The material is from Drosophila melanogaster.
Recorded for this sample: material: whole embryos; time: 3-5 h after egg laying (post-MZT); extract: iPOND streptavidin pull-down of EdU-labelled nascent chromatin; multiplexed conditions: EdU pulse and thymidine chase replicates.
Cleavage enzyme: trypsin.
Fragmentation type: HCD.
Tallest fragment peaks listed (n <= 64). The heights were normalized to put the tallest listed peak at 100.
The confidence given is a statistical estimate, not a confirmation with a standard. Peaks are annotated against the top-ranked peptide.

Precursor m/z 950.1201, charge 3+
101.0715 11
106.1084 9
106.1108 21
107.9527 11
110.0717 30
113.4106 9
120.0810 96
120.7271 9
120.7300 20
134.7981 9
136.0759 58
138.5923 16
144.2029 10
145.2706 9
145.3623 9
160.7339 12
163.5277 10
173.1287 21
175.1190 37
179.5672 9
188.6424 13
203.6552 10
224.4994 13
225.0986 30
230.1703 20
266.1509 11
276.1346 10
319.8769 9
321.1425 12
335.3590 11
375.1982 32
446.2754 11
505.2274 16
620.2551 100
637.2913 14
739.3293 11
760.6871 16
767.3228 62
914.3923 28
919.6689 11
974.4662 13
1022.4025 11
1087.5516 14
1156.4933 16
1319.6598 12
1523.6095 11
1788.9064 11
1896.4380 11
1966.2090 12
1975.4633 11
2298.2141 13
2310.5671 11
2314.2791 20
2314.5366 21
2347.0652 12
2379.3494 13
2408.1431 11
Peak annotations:
101.0715 immonium Q
110.0717 immonium H
120.0810 immonium F
136.0759 immonium Y
175.1190 y1
225.0986 internal-SH
230.1703 whole tag
276.1346 internal-FQ
375.1982 y3
505.2274 b2
620.2551 b3
637.2913 y5
739.3293 a4
767.3228 b4
914.3923 b5
974.4662 y8
1087.5516 y9
1156.4933 b7
Proposed sequence: (tmt)-C(cam)DDFFQNYELSIIISHFDAER - very strong
PTMs: a TMT 6/10/11-plex tag on the N-terminus and carbamidomethylation on C1
Formula: C125[13C]4H187N30[15N]O40S
Matched intensity: 55%
Bonds covered: 10 of 20
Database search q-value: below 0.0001
Organism: Drosophila melanogaster
Order taken from the database: C1-D2, Q6-N7, Y8-I12, I14-H16, F17-D18, A19-E20